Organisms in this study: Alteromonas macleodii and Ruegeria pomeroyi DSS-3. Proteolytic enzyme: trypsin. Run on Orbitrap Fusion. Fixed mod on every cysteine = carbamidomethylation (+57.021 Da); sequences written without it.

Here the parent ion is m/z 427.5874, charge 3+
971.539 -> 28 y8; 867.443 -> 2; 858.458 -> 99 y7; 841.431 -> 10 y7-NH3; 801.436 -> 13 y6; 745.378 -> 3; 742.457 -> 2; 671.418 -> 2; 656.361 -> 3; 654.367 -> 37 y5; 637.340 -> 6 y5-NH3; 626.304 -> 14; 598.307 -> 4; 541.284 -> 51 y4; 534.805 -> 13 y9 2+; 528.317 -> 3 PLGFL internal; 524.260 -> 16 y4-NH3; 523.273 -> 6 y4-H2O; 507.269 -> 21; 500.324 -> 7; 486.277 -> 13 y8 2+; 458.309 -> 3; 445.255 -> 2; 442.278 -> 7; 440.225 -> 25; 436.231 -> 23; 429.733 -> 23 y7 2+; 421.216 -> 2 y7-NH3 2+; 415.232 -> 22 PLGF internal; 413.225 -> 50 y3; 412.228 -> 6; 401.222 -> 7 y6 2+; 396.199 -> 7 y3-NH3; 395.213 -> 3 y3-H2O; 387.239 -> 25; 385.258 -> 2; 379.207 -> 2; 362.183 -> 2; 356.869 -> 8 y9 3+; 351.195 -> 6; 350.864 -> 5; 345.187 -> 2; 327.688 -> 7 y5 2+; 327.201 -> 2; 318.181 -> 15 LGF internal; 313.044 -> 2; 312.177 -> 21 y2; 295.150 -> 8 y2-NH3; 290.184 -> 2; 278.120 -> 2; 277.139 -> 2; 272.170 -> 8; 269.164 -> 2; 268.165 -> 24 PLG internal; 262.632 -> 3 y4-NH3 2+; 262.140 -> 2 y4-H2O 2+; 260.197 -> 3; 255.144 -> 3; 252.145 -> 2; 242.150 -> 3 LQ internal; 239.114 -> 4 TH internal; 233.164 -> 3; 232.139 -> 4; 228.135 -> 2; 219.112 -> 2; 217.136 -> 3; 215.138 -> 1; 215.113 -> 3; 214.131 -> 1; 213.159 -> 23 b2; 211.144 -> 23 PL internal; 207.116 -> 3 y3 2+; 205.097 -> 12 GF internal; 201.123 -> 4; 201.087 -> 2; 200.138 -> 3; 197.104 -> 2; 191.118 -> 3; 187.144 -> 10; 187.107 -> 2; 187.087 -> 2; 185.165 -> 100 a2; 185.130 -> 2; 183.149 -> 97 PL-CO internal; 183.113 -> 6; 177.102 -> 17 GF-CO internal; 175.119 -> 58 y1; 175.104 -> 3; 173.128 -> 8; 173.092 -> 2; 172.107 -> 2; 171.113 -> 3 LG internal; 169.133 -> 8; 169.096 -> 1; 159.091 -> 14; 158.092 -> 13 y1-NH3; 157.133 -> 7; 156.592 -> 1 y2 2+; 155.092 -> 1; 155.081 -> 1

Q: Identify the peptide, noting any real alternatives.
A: LVPLGFLQTHR (confidence 99%)